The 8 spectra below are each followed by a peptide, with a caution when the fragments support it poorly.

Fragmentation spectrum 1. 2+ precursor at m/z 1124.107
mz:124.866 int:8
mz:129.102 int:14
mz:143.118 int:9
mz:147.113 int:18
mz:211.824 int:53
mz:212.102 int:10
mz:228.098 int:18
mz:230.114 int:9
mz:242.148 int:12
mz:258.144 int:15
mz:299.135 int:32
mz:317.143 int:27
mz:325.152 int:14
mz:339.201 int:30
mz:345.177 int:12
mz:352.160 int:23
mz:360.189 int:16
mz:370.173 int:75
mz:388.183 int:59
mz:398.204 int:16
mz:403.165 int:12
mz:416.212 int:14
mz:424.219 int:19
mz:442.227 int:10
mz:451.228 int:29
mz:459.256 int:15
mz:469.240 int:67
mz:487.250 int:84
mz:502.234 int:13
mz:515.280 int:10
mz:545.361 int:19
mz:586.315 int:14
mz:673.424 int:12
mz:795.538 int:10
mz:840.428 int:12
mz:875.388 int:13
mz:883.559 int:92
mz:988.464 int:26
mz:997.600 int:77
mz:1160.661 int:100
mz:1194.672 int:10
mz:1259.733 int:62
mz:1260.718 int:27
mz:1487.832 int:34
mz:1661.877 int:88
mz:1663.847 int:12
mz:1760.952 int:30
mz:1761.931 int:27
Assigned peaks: 129.102 -> y1-H2O, 147.113 -> y1, 212.102 -> b3-H2O, 230.114 -> b3, 242.148 -> internal IQ, 258.144 -> internal SAV, 299.135 -> b4-H2O, 317.143 -> b4, 339.201 -> internal PIQ, 345.177 -> internal SSAV, 370.173 -> b5-H2O, 388.183 -> b5, 403.165 -> internal C[+71.0371]DI, 459.256 -> a6, 469.240 -> b6-H2O, 487.250 -> b6, 502.234 -> internal VC[+71.0371]DI, 545.361 -> y5, 586.315 -> b7, 673.424 -> y6, 875.388 -> b9, 883.559 -> y8, 988.464 -> b10, 997.600 -> y9, 1160.661 -> y10, 1259.733 -> y11, 1487.832 -> y13, 1661.877 -> y14, 1760.952 -> y15
Assignment: AASSAVVC[+71.0371]DIVYNPIQTALLK
Probability correct: 0.90
Protein's organism: Bacillus subtilis

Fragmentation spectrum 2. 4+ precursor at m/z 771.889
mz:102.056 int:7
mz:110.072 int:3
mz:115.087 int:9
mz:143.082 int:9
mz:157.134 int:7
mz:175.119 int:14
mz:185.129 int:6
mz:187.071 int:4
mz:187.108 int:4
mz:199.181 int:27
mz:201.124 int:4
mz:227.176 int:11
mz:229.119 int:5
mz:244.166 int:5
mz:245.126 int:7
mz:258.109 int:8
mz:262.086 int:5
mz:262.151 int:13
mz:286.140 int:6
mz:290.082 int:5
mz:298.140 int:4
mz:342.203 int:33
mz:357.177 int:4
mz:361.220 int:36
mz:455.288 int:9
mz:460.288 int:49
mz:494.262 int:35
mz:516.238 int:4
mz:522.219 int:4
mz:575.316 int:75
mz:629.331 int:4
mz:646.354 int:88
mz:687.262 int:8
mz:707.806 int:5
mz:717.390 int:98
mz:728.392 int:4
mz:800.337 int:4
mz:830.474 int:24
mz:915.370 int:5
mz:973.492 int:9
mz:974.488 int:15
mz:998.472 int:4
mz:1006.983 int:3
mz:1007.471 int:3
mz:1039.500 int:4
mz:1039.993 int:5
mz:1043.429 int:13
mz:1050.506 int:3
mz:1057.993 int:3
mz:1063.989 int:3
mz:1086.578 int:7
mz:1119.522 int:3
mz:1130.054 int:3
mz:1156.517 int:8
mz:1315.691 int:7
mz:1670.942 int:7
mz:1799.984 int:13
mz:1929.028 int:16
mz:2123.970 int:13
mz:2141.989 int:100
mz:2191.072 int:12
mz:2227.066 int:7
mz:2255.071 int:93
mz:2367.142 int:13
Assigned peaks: 102.056 -> immonium E, 110.072 -> immonium H, 115.087 -> internal AA-CO, 143.082 -> internal AA, 157.134 -> internal LA-CO, 175.119 -> y1, 185.129 -> internal LA, 187.071 -> internal AD, 187.108 -> internal VS, 199.181 -> internal LL-CO, 201.124 -> internal ID-CO, 227.176 -> internal LL, 229.119 -> internal ID, 245.126 -> y2-NH3, 258.109 -> internal AAD, 262.086 -> a2, 262.151 -> y2, 286.140 -> internal ADV, 290.082 -> b2, 342.203 -> internal ELV, 357.177 -> internal IDQ, 361.220 -> y3, 460.288 -> y4, 516.238 -> internal RETE, 522.219 -> b8++, 575.316 -> y5, 629.331 -> y6-NH3, 646.354 -> y6, 687.262 -> b5, 707.806 -> b11++, 717.390 -> y7, 800.337 -> b6, 830.474 -> y8, 915.370 -> b7, 1006.983 -> b16++, 1043.429 -> b8, 1119.522 -> b18-NH3++, 1156.517 -> b9, 1670.942 -> y15, 1799.984 -> y16, 1929.028 -> y17, 2123.970 -> b17-H2O, 2141.989 -> b17, 2191.072 -> b18-CH4SO, 2227.066 -> a18, 2255.071 -> b18
Assignment: DC[+71.0371]LM[+15.9949]HIDQLEELVRETELLAADVVSR
Probability correct: 0.90
Protein's organism: Bacillus subtilis

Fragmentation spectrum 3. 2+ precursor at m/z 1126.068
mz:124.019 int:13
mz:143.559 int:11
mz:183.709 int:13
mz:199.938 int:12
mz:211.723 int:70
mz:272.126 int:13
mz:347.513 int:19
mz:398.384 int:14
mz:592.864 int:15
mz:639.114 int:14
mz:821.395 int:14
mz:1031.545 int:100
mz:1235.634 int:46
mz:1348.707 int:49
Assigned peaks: 272.126 -> internal GVD, 821.395 -> y8, 1031.545 -> y10, 1235.634 -> y12, 1348.707 -> y13
Assignment: GTGVDVC[+71.0371]TVIGFPLGANTTETK
Probability correct: 0.60
Could also be: other (confidence 0.40)

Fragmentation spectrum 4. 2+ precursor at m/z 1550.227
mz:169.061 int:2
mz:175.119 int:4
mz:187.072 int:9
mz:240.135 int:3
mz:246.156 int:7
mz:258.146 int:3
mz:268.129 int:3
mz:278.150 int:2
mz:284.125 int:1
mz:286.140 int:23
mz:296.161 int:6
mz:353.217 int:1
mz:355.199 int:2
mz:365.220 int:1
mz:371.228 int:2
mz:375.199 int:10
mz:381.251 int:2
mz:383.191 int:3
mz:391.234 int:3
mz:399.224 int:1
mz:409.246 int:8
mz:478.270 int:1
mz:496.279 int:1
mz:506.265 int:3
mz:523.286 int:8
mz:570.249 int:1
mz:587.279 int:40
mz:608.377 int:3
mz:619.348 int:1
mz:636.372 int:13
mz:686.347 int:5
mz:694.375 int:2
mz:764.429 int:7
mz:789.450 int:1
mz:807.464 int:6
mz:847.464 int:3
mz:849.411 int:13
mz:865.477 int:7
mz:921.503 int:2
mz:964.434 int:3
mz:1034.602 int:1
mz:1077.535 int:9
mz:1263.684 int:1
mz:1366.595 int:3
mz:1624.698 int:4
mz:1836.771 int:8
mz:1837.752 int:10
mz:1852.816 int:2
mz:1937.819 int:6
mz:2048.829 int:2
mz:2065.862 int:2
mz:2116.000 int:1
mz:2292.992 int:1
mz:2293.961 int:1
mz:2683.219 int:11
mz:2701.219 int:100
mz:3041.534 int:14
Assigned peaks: 169.061 -> b2-H2O, 175.119 -> y1, 187.072 -> b2, 246.156 -> y2, 258.146 -> a3, 268.129 -> b3-H2O, 278.150 -> internal PPT-H2O, 286.140 -> b3, 296.161 -> internal PPT, 371.228 -> a4, 375.199 -> y3, 399.224 -> b4, 409.246 -> internal IPPT, 478.270 -> b5-H2O, 496.279 -> b5, 523.286 -> internal PPTIN, 570.249 -> y5-NH3, 587.279 -> y5, 636.372 -> internal PPTINI, 686.347 -> y6, 694.375 -> b7, 789.450 -> b8-H2O, 807.464 -> b8, 849.411 -> y7, 921.503 -> b9, 964.434 -> y8, 1034.602 -> b10, 1077.535 -> y9, 1263.684 -> b12, 1366.595 -> y11, 1624.698 -> y13, 1836.771 -> y15, 1937.819 -> y16, 2048.829 -> y17-NH3, 2065.862 -> y17, 2292.992 -> y19, 2683.219 -> y23-H2O, 2701.219 -> y23
Assignment: EGVIPPTINIQTPDEEC[+71.0371]DLDYVPDEAR
Probability correct: 0.90
Protein's organism: Bacillus subtilis

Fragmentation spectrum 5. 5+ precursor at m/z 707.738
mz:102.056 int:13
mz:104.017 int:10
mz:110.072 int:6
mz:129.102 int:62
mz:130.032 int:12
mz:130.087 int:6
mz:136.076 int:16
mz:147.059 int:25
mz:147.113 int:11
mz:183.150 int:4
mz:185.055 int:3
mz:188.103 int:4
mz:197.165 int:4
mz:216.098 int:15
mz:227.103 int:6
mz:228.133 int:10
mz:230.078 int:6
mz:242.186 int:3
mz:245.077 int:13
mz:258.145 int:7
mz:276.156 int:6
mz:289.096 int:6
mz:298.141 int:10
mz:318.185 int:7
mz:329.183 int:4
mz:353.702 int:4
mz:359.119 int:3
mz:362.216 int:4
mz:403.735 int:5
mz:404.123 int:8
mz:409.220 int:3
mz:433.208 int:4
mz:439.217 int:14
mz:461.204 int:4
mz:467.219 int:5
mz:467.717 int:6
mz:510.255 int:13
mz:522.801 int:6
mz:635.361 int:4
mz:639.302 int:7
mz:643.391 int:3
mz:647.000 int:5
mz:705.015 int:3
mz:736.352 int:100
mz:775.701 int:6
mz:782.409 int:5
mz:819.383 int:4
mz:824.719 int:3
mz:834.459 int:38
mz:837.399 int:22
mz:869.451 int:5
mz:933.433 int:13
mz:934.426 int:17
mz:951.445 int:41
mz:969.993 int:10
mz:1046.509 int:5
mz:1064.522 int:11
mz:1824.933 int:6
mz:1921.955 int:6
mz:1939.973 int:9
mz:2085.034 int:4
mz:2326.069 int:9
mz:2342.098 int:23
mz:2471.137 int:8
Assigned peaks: 102.056 -> immonium E, 110.072 -> immonium H, 129.102 -> y1-H2O, 130.087 -> y1-NH3, 136.076 -> immonium Y, 147.113 -> y1, 188.103 -> internal NT-CO, 216.098 -> internal NT, 227.103 -> internal PE, 228.133 -> internal LN, 230.078 -> internal ND, 242.186 -> b2, 245.077 -> internal DE, 258.145 -> y2-H2O, 276.156 -> y2, 289.096 -> internal NC[+71.0371], 298.141 -> internal PEA, 318.185 -> b7++, 329.183 -> internal LNT, 353.702 -> b8++, 359.119 -> internal NDE, 404.123 -> internal C[+71.0371]ND, 409.220 -> b9-NH3++, 439.217 -> y3, 461.204 -> internal PEAY, 467.219 -> y8-H2O++, 467.717 -> y8-NH3++, 510.255 -> y4, 522.801 -> b11++, 635.361 -> b7, 639.302 -> y5, 643.391 -> b13++, 647.000 -> b18+++, 705.015 -> b19+++, 736.352 -> y6, 819.383 -> y7-H2O, 834.459 -> b9, 837.399 -> y7, 869.451 -> b16++, 933.433 -> y8-H2O, 934.426 -> y8-NH3, 951.445 -> y8, 969.993 -> b18++, 1046.509 -> y9-H2O, 1064.522 -> y9, 1824.933 -> b17, 1921.955 -> b18-NH3, 2342.098 -> b21, 2471.137 -> b22
Assignment: KLGGAAHAQPIKLDYC[+71.0371]SNC[+71.0371]NDELNTPEAYEK
Probability correct: 0.90
Protein's organism: Bacillus subtilis

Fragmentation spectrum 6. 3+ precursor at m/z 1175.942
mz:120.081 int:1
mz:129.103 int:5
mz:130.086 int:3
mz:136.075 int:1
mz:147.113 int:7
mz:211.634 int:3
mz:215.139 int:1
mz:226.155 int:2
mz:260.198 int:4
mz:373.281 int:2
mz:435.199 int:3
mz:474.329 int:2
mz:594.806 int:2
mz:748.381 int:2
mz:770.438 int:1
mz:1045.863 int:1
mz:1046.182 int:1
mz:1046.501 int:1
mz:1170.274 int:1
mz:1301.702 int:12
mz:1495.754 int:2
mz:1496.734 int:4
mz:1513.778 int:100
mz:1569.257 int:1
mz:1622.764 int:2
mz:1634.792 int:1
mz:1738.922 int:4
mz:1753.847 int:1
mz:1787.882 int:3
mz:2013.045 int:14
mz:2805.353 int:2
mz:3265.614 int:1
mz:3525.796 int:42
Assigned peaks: 120.081 -> immonium F, 129.103 -> y1-H2O, 130.086 -> y1-NH3, 136.075 -> immonium Y, 147.113 -> y1, 215.139 -> internal TL, 226.155 -> internal PK, 260.198 -> y2, 373.281 -> y3, 435.199 -> b3, 474.329 -> y4, 594.806 -> b10++, 748.381 -> b13-H2O++, 1170.274 -> prec-NH3+++, 1301.702 -> b11, 1495.754 -> b13-H2O, 1513.778 -> b13, 1738.922 -> b15, 1787.882 -> y15, 2013.045 -> y17, 3525.796 -> prec
Assignment: YRDGRLENIAIPDPKPAMFYEAEEFVTLIK
Probability correct: 0.90
PTMs: none
Molecular formula: C162H249N39O47S
Theoretical neutral mass: 3524.8014 Da
Cleavages seen: 9 of 29
Protein's organism: Bacillus subtilis
Stretches of unproven order: Y1-D3, G4-A10, P12-D13, P14-K15, P16-V26

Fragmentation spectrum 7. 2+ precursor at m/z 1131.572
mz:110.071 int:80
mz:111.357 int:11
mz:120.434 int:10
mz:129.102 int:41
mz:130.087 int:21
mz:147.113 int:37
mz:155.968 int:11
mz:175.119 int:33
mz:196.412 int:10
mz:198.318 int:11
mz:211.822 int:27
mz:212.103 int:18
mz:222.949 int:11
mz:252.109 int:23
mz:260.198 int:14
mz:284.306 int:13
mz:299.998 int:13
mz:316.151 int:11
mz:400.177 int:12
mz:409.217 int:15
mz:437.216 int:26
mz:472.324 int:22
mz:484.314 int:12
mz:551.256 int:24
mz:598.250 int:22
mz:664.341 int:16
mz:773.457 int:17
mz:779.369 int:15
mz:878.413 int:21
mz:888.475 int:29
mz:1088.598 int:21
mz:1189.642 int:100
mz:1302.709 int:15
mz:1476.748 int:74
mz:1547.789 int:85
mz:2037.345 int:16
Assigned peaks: 175.119 -> y1, 316.151 -> b3, 472.324 -> y4, 598.250 -> b6-H2O, 773.457 -> y7, 888.475 -> y8, 1088.598 -> y10, 1189.642 -> y11, 1302.709 -> y12, 1476.748 -> y13, 1547.789 -> y14
Assignment: ESVENGVAC[+71.0371]LTSLDTAEAILR
Probability correct: 0.90
Protein's organism: Bacillus subtilis

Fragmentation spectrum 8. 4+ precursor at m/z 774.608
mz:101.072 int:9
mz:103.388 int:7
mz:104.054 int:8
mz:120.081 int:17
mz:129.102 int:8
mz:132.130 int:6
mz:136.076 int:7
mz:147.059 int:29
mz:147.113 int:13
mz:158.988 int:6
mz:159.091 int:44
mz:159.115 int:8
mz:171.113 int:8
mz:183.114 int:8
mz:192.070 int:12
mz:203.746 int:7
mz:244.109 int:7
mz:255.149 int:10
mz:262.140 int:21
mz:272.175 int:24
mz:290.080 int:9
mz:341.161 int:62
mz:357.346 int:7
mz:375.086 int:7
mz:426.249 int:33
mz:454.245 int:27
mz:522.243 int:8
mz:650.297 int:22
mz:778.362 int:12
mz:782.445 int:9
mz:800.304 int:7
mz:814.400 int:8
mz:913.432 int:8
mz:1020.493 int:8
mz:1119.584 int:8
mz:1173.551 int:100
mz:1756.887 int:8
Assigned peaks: 101.072 -> immonium Q, 104.054 -> immonium M, 129.102 -> y1-H2O, 136.076 -> immonium Y, 147.113 -> y1, 159.091 -> immonium W, 262.140 -> y2, 341.161 -> internal PGW, 454.245 -> internal LPGW, 522.243 -> b5, 650.297 -> b6, 778.362 -> b8, 1173.551 -> y10
Assignment: GHNNVQGAC[+71.0371]DMGTLPGWLPGYQHITDDK
Probability correct: 0.60
Could also be: other (confidence 0.40)

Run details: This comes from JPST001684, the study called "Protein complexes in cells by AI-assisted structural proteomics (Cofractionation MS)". Taxon: Bacillus subtilis subsp. subtilis str. 168. Protein cleavage by trypsin. The peptides were measured on Q Exactive.